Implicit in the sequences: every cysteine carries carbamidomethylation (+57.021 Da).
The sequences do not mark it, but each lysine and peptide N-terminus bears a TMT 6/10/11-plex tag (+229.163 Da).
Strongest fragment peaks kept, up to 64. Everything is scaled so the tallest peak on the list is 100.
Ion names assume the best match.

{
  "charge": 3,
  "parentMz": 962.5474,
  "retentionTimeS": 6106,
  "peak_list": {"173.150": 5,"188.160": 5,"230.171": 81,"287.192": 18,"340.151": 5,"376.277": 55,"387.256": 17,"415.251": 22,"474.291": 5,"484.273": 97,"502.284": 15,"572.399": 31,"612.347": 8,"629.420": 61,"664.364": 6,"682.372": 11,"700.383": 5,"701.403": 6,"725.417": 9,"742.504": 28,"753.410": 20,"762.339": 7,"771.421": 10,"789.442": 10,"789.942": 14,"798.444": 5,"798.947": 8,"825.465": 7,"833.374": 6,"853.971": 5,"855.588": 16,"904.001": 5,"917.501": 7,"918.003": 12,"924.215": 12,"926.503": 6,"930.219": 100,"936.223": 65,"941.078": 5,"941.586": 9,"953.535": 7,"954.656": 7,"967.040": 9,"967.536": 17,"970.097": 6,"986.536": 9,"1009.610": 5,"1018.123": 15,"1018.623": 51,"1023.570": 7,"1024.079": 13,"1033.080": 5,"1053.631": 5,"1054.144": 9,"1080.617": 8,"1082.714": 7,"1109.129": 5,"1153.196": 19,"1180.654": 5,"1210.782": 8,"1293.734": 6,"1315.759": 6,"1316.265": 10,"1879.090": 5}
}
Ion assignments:
mz,ion
230.17,tag ion
287.19,b1
376.28,y1
387.26,a2
415.25,b2
484.27,b3-H3PO4
572.40,y3
629.42,y4
682.37,b5-H3PO4
742.50,y5
753.41,b6-H3PO4
762.34,b5-H2O
789.44,b12-H3PO4 2+
789.94,b12-H3PO4 2+ M+1
825.47,int. PGPTKD
833.37,b6-H2O
855.59,y6
917.50,b15-H3PO4 2+
918.00,b15-H3PO4 2+ M+1
941.08,y14 2+
941.59,y14 2+ M+1
954.66,y7
967.04,b16-H3PO4 2+
967.54,b16-H3PO4 2+ M+1
1009.61,y16-NH3 2+
1018.12,y16 2+
1023.57,b17-H3PO4 2+
1024.08,b17-H3PO4 2+ M+1
1053.63,y17 2+
1082.71,y9
1210.78,y10
Plausible peptides:
- GQS(+79.97)PTAPGPTKDQGAVLLGPVK (prob. 85%)
- GQSPT(+79.97)APGPTKDQGAVLLGPVK (prob. 10%)
Formula: C117[13C]12H217N29[15N]3O39P
Precursor mass error: +5.9 ppm
Explained intensity: 59%
Bonds covered: 13 of 21
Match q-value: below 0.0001
Source protein: Microtubule-associated protein 6 (Map6, Q7TSJ2)
Location: 630-651
Organism: Mus musculus
Observed mass: 2884.620 Da
Residues whose order the peaks leave open: S3-T5, P7-G8, P9-D12, G14-A15, P20-V21

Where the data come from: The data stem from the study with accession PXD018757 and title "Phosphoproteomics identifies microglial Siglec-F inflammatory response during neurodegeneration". Species: Mus musculus. Sample details: method: TMT labelled, phosphopeptide enrichment, LC-MS/MS. Digestion of the proteins employed trypsin. Fragmentation technique: HCD.